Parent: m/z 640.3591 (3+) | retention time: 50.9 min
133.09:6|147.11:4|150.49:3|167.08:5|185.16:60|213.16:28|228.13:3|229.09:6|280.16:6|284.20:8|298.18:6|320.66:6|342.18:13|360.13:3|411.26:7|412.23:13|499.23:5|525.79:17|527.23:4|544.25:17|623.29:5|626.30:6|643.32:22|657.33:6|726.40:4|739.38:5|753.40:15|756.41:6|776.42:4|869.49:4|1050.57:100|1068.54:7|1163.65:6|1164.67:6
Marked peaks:
147.11	y1
185.16	a2
213.16	b2
228.13	int NL
229.09	int NN
280.16	int LPS-H2O
284.20	b3
298.18	int LPS
320.66	y5^2
342.18	int NNL
360.13	int MNN
411.26	int LLPS
412.23	y3
525.79	y9^2
623.29	y5-NH3
626.30	b6-NH3
643.32	b6
739.38	b7-NH3
753.40	y6
756.41	b7
869.49	b8
1050.57	y9
1163.65	y10
Proposed peptide: IVAMNNLLPSLIPMHQK
Probability correct: 99%
Modified residues: none | Calculated monoisotopic mass: 1918.0532 Da | Precursor mass error: +1.2 ppm | Backbone bonds with an ion: 9 of 16 | Species: Nezara viridula | Residues whose order the peaks leave open: I1-V2, M4-N6, P9-L11, P13-M14, H15-Q16

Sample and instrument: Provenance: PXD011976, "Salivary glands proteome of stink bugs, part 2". Species of origin: Nezara viridula. For digestion, trypsin was used. Spectra from Q Exactive Plus.